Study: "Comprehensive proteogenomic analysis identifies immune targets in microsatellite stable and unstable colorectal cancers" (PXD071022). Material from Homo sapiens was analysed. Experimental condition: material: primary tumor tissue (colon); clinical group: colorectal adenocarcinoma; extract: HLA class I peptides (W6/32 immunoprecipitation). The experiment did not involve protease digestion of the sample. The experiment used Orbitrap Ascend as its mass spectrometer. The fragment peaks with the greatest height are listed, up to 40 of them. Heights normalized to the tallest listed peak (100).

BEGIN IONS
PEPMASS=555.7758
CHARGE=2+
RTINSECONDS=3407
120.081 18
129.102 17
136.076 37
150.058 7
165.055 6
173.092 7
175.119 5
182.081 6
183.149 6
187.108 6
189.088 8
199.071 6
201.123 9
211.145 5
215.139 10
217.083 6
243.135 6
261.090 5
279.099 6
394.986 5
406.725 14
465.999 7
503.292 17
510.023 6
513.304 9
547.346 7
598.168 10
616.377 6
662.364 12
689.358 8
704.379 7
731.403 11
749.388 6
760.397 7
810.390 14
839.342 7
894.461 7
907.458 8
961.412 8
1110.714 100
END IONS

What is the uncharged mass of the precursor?
Neutral mass = 2 × (m/z − 1.00728) = 1109.537 Da.

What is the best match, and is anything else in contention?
{"ESYDINTLR": "99%"}

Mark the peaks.
ion	m/z
Imm-Y	136.08
y1	175.12
a2	189.09
b2-H2O	199.07
b2	217.08
y4	503.29
y5	616.38
y6	731.40
y7	894.46

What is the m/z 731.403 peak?
The m/z 731.403 peak is y6, meaning the last 6 residues (DINTLR), charge 1+.